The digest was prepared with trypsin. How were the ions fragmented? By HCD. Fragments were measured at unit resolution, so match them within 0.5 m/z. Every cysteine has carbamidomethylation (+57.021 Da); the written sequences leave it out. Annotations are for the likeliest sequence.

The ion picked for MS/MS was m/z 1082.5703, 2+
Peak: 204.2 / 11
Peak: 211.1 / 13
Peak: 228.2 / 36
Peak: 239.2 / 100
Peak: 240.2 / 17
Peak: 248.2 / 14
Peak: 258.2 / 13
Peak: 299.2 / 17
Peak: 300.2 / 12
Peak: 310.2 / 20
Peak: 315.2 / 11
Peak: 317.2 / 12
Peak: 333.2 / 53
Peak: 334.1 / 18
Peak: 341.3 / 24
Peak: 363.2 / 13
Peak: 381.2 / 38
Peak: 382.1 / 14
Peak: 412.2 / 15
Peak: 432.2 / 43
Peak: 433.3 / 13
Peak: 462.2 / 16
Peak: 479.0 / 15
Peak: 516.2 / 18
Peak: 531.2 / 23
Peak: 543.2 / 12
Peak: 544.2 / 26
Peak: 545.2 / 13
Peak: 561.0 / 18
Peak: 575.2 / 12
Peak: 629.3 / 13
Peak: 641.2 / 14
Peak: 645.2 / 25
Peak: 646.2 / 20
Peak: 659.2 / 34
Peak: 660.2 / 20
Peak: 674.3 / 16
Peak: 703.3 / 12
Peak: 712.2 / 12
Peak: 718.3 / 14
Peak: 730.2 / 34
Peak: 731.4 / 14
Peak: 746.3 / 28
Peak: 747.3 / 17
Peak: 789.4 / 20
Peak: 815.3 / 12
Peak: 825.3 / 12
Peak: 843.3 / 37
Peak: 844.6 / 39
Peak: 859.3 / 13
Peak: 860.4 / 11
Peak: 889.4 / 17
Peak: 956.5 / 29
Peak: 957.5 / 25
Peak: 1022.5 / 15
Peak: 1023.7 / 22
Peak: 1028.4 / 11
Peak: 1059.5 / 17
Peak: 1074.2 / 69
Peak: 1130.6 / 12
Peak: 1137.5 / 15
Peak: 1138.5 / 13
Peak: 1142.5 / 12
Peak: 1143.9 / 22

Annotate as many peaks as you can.
* 204.2 = y2 +GK
* 317.2 = y3 +I
* 718.3 = y7
* 789.4 = y8 +A
* 228.2 = b2 +IN
* 341.3 = b3 +L
* 412.2 = b4 +A
* 575.2 = b5 +Y
* 674.3 = b6 +V
* 299.2 = y3-18
* 211.1 = b2-17
* 1028.4 = b9-18

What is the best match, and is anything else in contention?
* INLAYVAWDSEIASTNVIGK, near certain, 98%

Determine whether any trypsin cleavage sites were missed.
None were missed.

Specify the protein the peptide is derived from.
Glycine betaine-binding protein OpuAC (opuAC, P46922), residues 192 to 211.

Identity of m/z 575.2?
The annotation at m/z 575.2 is b5, which stands for the first 5 residues (INLAY), charge 1+.